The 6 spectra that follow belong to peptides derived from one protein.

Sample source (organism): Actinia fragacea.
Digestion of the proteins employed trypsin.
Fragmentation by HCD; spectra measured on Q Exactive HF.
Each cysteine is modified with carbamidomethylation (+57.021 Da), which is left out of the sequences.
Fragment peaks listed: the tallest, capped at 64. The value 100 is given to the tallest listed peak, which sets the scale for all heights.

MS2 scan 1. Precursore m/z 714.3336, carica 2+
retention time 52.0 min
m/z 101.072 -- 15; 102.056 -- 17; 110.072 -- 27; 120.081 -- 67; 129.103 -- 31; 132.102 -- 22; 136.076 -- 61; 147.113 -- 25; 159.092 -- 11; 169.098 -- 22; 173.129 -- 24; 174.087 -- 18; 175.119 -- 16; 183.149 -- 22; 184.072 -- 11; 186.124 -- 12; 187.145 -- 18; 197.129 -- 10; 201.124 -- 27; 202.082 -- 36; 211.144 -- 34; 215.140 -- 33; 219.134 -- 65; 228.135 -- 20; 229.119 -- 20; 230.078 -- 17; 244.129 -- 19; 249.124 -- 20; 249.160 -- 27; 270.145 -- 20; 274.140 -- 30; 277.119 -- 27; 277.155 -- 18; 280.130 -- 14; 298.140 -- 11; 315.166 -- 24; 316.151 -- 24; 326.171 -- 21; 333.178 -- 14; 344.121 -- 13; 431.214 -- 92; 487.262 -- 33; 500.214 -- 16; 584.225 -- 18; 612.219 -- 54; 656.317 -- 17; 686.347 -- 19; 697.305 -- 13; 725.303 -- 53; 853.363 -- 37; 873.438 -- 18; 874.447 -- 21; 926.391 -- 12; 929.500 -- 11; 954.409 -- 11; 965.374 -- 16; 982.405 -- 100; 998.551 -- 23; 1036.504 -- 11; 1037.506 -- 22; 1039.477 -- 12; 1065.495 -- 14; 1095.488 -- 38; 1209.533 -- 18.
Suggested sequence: DNNMHIQELNSL
Match confidence: 99%
Explained peaks: imm Q 101.072 | imm E 102.056 | imm H 110.072 | y1 132.102 | y2-H2O 201.124 | a2 202.082 | y2 219.134 | b2 230.078 | y3-H2O 315.166 | y3-NH3 316.151 | y3 333.178 | b3 344.121 | a5 584.225 | b5 612.219 | a6 697.305 | b6 725.303 | b7 853.363 | a8 954.409 | b8-NH3 965.374 | b8 982.405 | b9 1095.488 | b10 1209.533

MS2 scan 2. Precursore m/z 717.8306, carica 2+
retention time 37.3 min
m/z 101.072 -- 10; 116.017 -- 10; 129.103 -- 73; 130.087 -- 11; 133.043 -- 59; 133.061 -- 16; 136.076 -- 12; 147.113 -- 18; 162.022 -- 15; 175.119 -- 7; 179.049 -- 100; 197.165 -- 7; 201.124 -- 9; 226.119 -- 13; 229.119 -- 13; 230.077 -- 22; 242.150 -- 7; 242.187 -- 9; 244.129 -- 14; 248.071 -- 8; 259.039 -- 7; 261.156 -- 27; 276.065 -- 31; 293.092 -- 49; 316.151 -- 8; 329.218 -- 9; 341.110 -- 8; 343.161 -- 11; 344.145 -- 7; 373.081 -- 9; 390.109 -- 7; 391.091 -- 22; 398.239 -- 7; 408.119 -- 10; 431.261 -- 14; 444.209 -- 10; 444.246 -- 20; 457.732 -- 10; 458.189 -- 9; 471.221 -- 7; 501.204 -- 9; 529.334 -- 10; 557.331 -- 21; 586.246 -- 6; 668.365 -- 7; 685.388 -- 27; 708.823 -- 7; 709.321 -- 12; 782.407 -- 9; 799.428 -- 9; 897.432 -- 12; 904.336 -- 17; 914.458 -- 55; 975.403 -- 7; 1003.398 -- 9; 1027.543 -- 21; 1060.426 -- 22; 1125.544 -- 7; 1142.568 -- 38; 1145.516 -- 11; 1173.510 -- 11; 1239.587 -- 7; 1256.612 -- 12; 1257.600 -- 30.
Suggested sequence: KISDLQNDLDNC
Match confidence: 99%
Explained peaks: imm Q 101.072 | imm C(cam) 133.043 | y1 179.049 | IS internal 201.124 | DL internal 229.119 | ND internal 230.077 | LQ internal 242.150 | b2 242.187 | y2-NH3 276.065 | y2 293.092 | ISD internal 316.151 | b3 329.218 | NDL internal 343.161 | DLD internal 344.145 | y3-H2O 390.109 | y3-NH3 391.091 | y3 408.119 | SDLQ internal 444.209 | b4 444.246 | b8^2 457.732 | NDLD internal 458.189 | DLQN internal 471.221 | a5 529.334 | b5 557.331 | b6-NH3 668.365 | b6 685.388 | precursor-H2O^2 708.823 | precursor-NH3^2 709.321 | b7-NH3 782.407 | b7 799.428 | b8-NH3 897.432 | b8 914.458 | b9 1027.543 | b10-NH3 1125.544 | b10 1142.568 | b11-NH3 1239.587 | b11 1256.612

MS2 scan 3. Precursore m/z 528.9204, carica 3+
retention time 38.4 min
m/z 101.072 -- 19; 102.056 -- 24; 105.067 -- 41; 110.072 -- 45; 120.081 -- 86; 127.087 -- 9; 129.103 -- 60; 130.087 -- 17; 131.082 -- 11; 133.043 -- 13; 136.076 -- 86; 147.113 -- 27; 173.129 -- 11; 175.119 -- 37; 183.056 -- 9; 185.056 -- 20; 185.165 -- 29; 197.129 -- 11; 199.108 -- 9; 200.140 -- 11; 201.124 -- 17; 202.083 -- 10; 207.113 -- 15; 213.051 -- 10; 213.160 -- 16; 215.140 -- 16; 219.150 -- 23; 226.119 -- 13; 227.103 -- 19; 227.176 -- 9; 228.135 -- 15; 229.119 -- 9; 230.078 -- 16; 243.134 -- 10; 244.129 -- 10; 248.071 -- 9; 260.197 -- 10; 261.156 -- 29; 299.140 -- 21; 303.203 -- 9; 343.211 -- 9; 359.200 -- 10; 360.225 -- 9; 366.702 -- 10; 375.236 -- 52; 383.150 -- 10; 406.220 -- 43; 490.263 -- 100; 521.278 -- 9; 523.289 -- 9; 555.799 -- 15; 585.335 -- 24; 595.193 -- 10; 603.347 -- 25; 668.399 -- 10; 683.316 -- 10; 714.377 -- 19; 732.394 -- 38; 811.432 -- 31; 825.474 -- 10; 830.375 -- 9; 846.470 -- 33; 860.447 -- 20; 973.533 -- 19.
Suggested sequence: DNNMHIQELN(+0.98)SLR
Match confidence: 99%
Explained peaks: imm Q 101.072 | imm E 102.056 | imm H 110.072 | y1 175.119 | a2 202.083 | b2-NH3 213.051 | b2 230.078 | y6^2 366.702 | y3 375.236 | NMH internal 383.150 | y4 490.263 | y9^2 555.799 | y5-H2O 585.335 | b5-NH3 595.193 | y5 603.347 | y6-H2O 714.377 | y6 732.394 | y7 860.447 | y8 973.533

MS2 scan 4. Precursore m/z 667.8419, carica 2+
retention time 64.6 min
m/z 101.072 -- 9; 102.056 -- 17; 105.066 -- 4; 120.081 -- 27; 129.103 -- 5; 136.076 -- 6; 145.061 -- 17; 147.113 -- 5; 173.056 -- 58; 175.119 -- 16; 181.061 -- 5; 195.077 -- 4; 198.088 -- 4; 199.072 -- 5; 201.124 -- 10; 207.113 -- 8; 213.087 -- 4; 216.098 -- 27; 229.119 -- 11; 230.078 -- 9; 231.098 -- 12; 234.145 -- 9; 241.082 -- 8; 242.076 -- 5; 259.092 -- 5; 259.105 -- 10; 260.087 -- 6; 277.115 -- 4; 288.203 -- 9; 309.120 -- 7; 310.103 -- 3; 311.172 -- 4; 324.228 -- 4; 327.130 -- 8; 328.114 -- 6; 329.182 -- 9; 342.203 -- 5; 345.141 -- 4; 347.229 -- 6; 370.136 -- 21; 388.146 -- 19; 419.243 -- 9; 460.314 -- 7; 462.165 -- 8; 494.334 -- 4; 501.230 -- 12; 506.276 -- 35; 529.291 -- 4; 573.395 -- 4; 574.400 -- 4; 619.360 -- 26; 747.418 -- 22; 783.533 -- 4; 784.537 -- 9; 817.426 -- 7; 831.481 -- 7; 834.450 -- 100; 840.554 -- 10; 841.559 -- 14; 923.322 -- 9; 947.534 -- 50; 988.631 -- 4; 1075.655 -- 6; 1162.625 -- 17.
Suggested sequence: (+43.01)-ESQLSQISMLR
Match confidence: 90%
Explained peaks: imm Q 101.072 | imm E 102.056 | a1 145.061 | b1 173.056 | y1 175.119 | SQ-H2O internal 198.088 | LS internal 201.124 | SQ internal 216.098 | b2-H2O 242.076 | b2 260.087 | y2 288.203 | SQL-H2O internal 311.172 | SQL internal 329.182 | b3-H2O 370.136 | b3 388.146 | y3 419.243 | b4 501.230 | y4 506.276 | y9-H2O^2 529.291 | y5 619.360 | y6 747.418 | y7-NH3 817.426 | y7 834.450 | y8 947.534 | y10 1162.625

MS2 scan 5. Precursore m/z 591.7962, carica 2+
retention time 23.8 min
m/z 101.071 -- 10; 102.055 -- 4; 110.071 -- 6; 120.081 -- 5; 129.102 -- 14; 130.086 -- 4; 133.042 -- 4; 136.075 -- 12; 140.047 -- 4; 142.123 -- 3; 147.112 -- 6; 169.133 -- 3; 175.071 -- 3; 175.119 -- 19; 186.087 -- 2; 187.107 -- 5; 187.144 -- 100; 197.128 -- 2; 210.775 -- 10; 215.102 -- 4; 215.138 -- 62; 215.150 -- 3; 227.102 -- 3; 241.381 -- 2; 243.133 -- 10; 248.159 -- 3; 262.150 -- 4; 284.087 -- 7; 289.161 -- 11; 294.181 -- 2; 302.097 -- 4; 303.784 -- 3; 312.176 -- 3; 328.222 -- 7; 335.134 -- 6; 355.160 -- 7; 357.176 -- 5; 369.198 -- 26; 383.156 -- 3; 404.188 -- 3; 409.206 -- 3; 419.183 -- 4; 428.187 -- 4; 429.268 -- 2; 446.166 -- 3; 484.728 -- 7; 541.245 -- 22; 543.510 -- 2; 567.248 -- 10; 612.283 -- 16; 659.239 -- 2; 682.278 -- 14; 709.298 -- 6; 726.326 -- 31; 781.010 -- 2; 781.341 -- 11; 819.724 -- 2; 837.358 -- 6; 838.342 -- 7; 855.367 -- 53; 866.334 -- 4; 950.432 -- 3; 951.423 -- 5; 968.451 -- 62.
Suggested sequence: TIIENAGDGHR
Match confidence: 99%
Explained peaks: imm E 102.055 | imm H 110.071 | y1 175.119 | NA internal 186.087 | a2 187.144 | b2-H2O 197.128 | b2 215.138 | IE internal 243.133 | y2 312.176 | b3 328.222 | IEN internal 357.176 | y3 369.198 | y8-H2O^2 419.183 | y8^2 428.187 | y9^2 484.728 | y5 541.245 | y6 612.283 | y7-NH3 709.298 | y7 726.326 | y8-H2O 837.358 | y8-NH3 838.342 | y8 855.367 | y9-H2O 950.432 | y9-NH3 951.423 | y9 968.451

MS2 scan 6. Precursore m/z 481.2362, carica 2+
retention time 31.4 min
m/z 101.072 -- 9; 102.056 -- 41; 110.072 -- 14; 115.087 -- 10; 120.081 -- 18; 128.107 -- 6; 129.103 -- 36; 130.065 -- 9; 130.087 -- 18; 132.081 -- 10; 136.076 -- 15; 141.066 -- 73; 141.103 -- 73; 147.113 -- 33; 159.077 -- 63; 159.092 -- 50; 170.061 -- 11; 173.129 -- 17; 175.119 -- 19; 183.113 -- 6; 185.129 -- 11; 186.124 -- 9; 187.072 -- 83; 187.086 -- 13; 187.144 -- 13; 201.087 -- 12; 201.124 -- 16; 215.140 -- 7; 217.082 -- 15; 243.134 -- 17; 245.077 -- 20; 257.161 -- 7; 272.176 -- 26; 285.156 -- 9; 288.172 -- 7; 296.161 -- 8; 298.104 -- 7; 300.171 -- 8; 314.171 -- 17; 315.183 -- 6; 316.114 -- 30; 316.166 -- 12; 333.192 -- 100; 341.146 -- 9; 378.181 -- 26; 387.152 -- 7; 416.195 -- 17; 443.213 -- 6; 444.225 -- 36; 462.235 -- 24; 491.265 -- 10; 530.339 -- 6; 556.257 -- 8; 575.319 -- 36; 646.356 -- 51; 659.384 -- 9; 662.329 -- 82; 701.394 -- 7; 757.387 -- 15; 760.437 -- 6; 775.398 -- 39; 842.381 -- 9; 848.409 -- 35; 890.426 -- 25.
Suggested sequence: ADEALEWK
Match confidence: 99%
Explained peaks: imm E 102.056 | y1-H2O 129.103 | y1-NH3 130.087 | y1 147.113 | a2 159.077 | imm W 159.092 | AL internal 185.129 | b2 187.072 | EA internal 201.087 | LE-CO internal 215.140 | DE-CO internal 217.082 | LE internal 243.134 | DE internal 245.077 | EAL-H2O internal 296.161 | b3-H2O 298.104 | EAL internal 314.171 | y2-H2O 315.183 | b3 316.114 | y2-NH3 316.166 | y2 333.192 | b4 387.152 | EALE internal 443.213 | y3-H2O 444.225 | y3 462.235 | y4 575.319 | y5 646.356 | y6-H2O 757.387 | y6 775.398 | y7 890.426

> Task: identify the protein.
Major antigen-like (LOC116302485, A0A6P8ILG1, Actinia tenebrosa).